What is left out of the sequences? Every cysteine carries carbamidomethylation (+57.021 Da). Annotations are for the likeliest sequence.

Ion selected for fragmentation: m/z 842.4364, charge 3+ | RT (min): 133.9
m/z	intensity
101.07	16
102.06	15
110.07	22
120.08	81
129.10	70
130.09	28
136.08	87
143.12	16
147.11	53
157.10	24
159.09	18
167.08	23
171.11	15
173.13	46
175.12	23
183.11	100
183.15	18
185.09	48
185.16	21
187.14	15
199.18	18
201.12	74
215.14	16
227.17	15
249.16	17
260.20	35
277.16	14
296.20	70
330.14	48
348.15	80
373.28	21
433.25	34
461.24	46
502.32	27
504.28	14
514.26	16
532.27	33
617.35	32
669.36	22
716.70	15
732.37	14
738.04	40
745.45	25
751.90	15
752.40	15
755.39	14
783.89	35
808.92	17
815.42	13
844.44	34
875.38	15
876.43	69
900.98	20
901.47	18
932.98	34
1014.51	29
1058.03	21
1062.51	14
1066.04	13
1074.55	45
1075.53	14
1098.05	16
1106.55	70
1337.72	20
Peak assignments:
147.11: y1
260.20: y2
373.28: y3
187.14: y3^2
502.32: y4
617.35: y5
745.45: y6
1337.72: y11
669.36: y11^2
755.39: y13^2
783.89: y14^2
876.43: y16^2
932.98: y17^2
1014.51: y18^2
1058.03: y19^2
1106.55: y20^2
738.04: y20^3
201.12: b2
129.10: y1-H2O
130.09: y1-NH3
751.90: y14-CH4SO^2
844.44: y16-CH4SO^2
900.98: y17-CH4SO^2
1074.55: y20-CH4SO^2
1098.05: y20-NH3^2
183.11: b2-H2O
296.20: b3-H2O
173.13: a2
157.10: int(PS-CO)
167.08: int(PS-H2O)
185.09: int(PS)
199.18: int(LL-CO)
215.14: int(TL)
227.17: int(LL)
249.16: int(YL-CO)
277.16: int(YL)
330.14: int(PSY-H2O)
348.15: int(PSY)
461.24: int(LPSY)
532.27: int(PSYLA)
101.07: imm. Q
102.06: imm. E
120.08: imm. F
136.08: imm. Y
752.40: y14-CH4SO^2 iso1
Peptide call: VTLPSYLANGGDGFQM[Oxidation]IKDELLK 0.99
Mods: oxidation on M16 | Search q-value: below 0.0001 | Protein's organism: Mus musculus | Neutral mass: 2524.287 Da

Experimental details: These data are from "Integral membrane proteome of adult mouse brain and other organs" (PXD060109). Source species: Mus musculus. Sample details: genotype: wild type; material: lung; extract: integral membrane fraction (carbonate-extracted); time: adult. Proteins were cut into peptides with trypsin.